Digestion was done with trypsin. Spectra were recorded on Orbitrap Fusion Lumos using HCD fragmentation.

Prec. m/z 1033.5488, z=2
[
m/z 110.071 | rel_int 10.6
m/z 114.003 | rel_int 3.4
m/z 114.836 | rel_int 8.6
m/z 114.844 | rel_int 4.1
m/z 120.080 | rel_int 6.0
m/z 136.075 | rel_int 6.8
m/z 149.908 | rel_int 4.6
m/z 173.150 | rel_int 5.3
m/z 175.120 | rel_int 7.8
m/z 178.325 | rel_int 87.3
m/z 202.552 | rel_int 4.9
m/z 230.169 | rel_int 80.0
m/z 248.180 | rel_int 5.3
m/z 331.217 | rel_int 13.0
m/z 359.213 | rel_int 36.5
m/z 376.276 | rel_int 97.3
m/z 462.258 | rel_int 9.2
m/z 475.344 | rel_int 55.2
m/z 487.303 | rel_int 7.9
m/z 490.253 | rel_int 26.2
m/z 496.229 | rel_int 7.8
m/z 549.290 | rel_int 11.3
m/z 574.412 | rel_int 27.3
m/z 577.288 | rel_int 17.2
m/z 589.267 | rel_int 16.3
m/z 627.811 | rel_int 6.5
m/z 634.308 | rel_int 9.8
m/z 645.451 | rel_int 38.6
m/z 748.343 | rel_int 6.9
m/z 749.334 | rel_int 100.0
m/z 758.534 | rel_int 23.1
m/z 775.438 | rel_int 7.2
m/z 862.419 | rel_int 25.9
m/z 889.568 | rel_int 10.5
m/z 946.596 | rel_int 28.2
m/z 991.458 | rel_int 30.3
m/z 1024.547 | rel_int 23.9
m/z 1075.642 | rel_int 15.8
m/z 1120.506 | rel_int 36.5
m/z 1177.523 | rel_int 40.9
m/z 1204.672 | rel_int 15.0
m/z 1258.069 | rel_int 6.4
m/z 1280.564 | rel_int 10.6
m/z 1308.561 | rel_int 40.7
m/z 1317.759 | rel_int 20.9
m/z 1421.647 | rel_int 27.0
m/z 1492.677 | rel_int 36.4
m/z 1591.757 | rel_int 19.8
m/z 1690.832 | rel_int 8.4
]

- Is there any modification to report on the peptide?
  Yes, the peptide carries a TMT 6/10/11-plex tag on the N-terminus and a TMT 6/10/11-plex tag on K15.

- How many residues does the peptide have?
  It contains 15 residues.

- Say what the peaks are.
  230.169: intact tag, 331.217: a1, 359.213: b1, 376.276: y1, 462.258: a2, 475.344: y2, 490.253: b2, 549.290: a3, 574.412: y3, 577.288: b3, 634.308: b4, 645.451: y4, 749.334: b5, 758.534: y5, 862.419: b6, 889.568: y6, 946.596: y7, 991.458: b7, 1024.547: parent-H2O(2+), 1075.642: y8, 1120.506: b8, 1177.523: b9, 1204.672: y9, 1280.564: a10, 1308.561: b10, 1317.759: y10, 1421.647: b11, 1492.677: b12, 1591.757: b13, 1690.832: b14

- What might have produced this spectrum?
  [+229.1629]-EMSGDLEEGMLAVVK[+229.1629]
ID confidence: confident, 99%

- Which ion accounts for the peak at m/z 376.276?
  That peak, m/z 376.276, is y1: the last residue (K), charge 1+.

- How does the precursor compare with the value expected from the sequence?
  The expected m/z is 1033.5493, making the error -0.5 ppm.

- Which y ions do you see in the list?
  y1, y2, y3, y4, y5, y6, y7, y8, y9 and y10.

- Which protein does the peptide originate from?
  Annexin A11 (ANXA11, P50995), residues 413 to 427.